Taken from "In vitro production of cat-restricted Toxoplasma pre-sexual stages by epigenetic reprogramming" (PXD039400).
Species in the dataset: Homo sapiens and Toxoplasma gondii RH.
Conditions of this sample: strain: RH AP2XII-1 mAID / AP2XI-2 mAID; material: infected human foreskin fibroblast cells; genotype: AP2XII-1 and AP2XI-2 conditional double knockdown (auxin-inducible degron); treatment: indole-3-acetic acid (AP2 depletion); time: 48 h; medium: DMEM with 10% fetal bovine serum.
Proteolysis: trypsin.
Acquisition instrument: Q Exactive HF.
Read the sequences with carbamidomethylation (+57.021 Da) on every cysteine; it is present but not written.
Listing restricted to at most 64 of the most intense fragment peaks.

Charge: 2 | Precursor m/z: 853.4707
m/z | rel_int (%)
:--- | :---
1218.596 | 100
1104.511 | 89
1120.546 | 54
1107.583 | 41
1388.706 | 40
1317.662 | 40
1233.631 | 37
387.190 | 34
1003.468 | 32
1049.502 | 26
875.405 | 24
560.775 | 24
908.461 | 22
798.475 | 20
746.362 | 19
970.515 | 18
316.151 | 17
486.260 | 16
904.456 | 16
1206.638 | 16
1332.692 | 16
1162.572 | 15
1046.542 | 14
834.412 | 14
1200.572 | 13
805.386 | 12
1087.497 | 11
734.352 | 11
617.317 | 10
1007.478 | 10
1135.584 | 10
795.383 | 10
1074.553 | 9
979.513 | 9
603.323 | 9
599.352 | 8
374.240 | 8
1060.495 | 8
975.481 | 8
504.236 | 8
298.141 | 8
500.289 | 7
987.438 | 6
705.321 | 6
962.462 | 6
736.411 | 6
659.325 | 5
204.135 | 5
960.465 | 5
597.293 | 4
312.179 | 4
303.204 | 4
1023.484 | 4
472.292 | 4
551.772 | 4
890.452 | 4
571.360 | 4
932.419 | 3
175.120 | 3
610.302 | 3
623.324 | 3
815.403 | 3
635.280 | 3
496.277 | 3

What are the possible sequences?
LPFAAVHGDPDLVAVGK
Probability: 99%

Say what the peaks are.
204.135 y2 | 303.204 y3 | 374.240 y4 | 798.475 y8 | 970.515 y10 | 1107.583 y11 | 1206.638 y12 | 500.289 b5 | 599.352 b6 | 736.411 b7 | 908.461 b9 | 1120.546 b11 | 560.775 b11^2 | 1233.631 b12 | 617.317 b12^2 | 1332.692 b13 | 890.452 b9-18 | 551.772 b11-18^2 | 472.292 a5 | 571.360 a6 | 496.277 internal PDLVA